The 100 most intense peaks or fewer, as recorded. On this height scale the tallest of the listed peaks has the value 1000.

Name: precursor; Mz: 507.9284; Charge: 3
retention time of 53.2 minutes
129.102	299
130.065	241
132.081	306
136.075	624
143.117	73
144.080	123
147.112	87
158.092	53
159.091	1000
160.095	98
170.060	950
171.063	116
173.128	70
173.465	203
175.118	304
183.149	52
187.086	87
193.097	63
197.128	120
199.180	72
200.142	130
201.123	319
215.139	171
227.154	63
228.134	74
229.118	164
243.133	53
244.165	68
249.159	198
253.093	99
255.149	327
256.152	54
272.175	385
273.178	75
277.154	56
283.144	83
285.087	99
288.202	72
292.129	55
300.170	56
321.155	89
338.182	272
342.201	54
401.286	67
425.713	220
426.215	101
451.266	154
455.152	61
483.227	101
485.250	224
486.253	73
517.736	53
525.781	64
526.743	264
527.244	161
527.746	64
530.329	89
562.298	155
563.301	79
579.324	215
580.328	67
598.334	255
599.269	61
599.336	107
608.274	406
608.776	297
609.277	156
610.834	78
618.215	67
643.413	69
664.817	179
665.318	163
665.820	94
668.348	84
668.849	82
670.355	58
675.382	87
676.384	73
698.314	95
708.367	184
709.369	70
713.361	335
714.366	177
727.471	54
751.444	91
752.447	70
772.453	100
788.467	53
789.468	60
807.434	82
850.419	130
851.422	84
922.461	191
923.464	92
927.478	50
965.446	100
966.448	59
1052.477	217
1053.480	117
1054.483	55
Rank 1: WDGLKDVEQIYR
Confidence: 99%
Mods: none | Formula: C69H104N18O21 | Theoretical neutral mass: 1520.7623 Da | Precursor error: +0.7 ppm | Explained intensity: 28% | Cleavages seen: 10 of 11 | Precursor neutral mass: 1520.763 Da | Stretches of unproven order: G3-L4
Identified fragments: imm Y 136.075, y1-NH3 158.092, imm W 159.091, imm W 13C 160.095, y1 175.118, y2-NH3 321.155, y2 338.182, y3 451.266, y8^2 525.781, y4-NH3 562.298, y4-NH3 13C 563.301, y4 579.324, y4 13C 580.328, y10^2 610.834, y11^2 668.348, y11^2 13C 668.849, b6-NH3 698.314, y5 708.367, y5 13C 709.369, y6 807.434, y7 922.461, y7 13C 923.464

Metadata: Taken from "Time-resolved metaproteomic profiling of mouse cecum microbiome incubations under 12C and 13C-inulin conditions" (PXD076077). Digestion was done with trypsin. The measurements used Orbitrap Fusion as the mass spectrometer and HCD for fragmentation.